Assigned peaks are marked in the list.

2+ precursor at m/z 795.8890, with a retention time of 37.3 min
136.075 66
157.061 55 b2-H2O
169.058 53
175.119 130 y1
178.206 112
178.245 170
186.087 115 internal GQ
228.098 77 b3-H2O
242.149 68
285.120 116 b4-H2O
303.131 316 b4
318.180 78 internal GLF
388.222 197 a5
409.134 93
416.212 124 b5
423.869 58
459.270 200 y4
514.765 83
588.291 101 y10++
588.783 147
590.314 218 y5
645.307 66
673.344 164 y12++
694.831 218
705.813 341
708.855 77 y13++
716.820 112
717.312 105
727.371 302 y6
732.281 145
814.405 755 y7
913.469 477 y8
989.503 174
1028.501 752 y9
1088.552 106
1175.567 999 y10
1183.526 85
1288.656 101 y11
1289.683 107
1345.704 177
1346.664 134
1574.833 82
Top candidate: SSAGLFDVSHMGQVR
Match confidence: 99%
Other possibilities: none
PTMs: none
Elemental formula: C67H107N21O22S
Precursor error: +0.9 ppm
Matched intensity: 66%
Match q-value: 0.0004
Observed mass: 1589.763 Da

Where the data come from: Organism of origin: Pyropia haitanensis. Sample conditions: material: thalli; treatment: desiccation to 5% relative water content. Peptides were generated by digestion with trypsin. Peptides were fragmented with HCD and the spectra were recorded on Orbitrap Fusion Lumos.